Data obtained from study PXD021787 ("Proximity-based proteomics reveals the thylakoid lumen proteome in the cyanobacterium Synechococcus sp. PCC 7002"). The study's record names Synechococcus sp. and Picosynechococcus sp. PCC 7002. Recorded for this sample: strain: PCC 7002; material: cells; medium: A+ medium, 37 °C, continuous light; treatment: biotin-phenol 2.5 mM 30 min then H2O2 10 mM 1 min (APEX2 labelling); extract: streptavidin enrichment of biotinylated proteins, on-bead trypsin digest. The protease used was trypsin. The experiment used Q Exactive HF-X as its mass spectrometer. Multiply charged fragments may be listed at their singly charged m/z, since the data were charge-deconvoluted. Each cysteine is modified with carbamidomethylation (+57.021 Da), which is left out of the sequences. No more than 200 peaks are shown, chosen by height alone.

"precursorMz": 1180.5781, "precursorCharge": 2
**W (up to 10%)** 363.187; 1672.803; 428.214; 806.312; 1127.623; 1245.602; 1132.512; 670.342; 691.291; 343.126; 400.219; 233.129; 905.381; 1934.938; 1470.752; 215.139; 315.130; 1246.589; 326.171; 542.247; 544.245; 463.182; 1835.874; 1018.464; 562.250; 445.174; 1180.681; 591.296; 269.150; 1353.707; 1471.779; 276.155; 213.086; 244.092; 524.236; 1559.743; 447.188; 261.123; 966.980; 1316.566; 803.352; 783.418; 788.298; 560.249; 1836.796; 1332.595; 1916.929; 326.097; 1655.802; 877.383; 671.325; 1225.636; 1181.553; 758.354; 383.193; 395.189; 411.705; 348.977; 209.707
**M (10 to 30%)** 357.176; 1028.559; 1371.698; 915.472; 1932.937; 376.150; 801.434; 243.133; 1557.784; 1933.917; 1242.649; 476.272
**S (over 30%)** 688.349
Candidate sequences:
- IENAPYDSVEDVLNIPDLSEK (confidence 0.99)
Molecular formula: C103H162N24O39
Error: -0.6 ppm
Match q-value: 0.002
Precursor neutral mass: 2359.142 Da
Specificity: one end was not made by the enzyme
Order not shown by the fragments: I1-E2, Y6-D7, E20-K21
Peak identities: internal PD (213.086); a2 (215.139); internal PY-CO (233.129); b2 (243.133); internal EN (244.092); internal PY (261.123); y2 (276.155); internal ENA (315.130); internal IPD (326.171); b3 (357.176); y3 (363.187); internal PYD (376.150); a4 (400.219); b4 (428.214); internal APYD (447.188); internal PYDS (463.182); y4 (476.272); internal PDLSE (542.247); internal PYDSV (562.250); y5 (591.296); y6-H2O (670.342); y6-NH3 (671.325); y6 (688.349); internal PYDSVE (691.291); y7-H2O (783.418); y7 (801.434); b7 (803.352); y8 (915.472); y17++ (966.980); y9 (1028.559); y10 (1127.623); y11-NH3 (1225.636); y11 (1242.649); b12 (1332.595); y12 (1371.698); y13 (1470.752); y14 (1557.784); b15 (1672.803); y16 (1835.874); y17 (1932.937)